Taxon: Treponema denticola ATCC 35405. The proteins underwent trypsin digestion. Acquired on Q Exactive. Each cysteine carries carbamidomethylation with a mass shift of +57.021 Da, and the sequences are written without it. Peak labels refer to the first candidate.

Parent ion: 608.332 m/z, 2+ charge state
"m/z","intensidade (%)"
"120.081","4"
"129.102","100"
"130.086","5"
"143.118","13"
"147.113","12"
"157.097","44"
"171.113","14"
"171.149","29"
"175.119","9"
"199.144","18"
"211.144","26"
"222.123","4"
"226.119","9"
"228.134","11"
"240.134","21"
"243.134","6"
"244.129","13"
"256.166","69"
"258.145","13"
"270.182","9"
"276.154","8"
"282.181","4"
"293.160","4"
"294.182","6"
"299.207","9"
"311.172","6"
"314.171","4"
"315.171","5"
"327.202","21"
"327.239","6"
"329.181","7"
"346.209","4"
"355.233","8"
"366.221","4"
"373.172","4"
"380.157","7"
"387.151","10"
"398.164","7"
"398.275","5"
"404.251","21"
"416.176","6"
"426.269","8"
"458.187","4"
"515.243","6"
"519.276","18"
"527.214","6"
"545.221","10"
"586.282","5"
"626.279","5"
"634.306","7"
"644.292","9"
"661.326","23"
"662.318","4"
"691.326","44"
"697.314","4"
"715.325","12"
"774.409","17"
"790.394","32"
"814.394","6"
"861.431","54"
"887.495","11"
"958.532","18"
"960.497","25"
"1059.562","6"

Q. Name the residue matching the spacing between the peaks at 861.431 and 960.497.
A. Between the peaks lies a gap of 99.066, matching valine (V), for which the residue mass is 99.068.

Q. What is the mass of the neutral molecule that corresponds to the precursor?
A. 1214.649 Da. Working: subtract the proton mass 1.00728 from the m/z, then multiply by 2.

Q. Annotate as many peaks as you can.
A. [(147.113, "y1+ +K"), (276.154, "y2+ +E"), (404.251, "y3+ +K"), (519.276, "y4+ +D"), (634.306, "y5+ +D"), (691.326, "y6+ +G"), (790.394, "y7+ +V"), (861.431, "y8+ +A"), (960.497, "y9+ +V"), (1059.562, "y10+ +V"), (157.097, "b2+ +GV"), (256.166, "b3+ +V"), (355.233, "b4+ +V"), (426.269, "b5+ +A"), (130.086, "y1-NH3+"), (258.145, "y2-H2O+"), (129.102, "a2+"), (327.239, "a4+"), (398.275, "a5+"), (143.118, "internal VA-CO"), (171.113, "internal VA"), (171.149, "internal VV-CO"), (199.144, "internal VV"), (228.134, "internal AVG"), (244.129, "internal DK"), (270.182, "internal VVA"), (327.202, "internal VAVG"), (373.172, "internal DKE"), (387.151, "internal VGDD"), (416.176, "internal GDDK")]

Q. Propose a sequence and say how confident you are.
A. GVVVAVGDDKEK
ID confidence: 0.99

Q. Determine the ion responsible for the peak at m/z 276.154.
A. The signal at m/z 276.154 is annotated y2+: the last 2 residues (EK), charge 1+.

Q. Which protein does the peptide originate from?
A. Co-chaperonin GroES (groES, Q73P65), residues 38 to 49.